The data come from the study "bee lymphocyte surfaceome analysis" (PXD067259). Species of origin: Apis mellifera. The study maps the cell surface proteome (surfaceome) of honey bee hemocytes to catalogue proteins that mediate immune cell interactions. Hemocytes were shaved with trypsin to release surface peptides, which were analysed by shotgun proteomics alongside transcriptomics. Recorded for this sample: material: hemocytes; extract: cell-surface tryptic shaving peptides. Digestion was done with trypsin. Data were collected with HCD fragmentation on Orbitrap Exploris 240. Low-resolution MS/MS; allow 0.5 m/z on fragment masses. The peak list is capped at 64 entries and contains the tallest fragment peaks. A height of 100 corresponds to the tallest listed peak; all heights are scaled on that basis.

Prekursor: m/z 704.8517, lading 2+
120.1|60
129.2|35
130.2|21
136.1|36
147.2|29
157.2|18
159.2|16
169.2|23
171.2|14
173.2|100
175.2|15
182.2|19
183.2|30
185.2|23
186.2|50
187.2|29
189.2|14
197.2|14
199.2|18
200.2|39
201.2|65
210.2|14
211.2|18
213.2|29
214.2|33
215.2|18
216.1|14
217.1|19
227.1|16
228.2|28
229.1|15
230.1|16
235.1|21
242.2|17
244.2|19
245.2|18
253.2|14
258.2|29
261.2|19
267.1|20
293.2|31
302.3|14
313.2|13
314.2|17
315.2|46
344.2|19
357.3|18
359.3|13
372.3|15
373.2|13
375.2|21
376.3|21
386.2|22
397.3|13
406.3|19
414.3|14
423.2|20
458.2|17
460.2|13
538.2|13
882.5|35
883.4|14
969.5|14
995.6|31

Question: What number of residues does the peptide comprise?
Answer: Number of residues: 12.

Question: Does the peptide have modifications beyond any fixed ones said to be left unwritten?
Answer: No.

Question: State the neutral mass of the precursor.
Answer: 1407.689 Da. Working: subtract the proton mass 1.00728 from the m/z, then multiply by 2.

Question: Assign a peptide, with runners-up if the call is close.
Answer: TVNVISQEDFEK
Chance of being right: 99%

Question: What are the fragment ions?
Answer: a2 at 173.2, b2 at 201.2, F immonium at 120.1, b3 at 315.2, y1-H2O at 129.2, y7 at 882.5, y8 at 995.6, b2-H2O at 183.2, y1 at 147.2, a4 at 386.2, y3 at 423.2, y3-NH3 at 406.3, b9-NH3 at 969.5, b4 at 414.3, y7 isotope at 883.4, y4 at 538.2, b4-NH3 at 397.3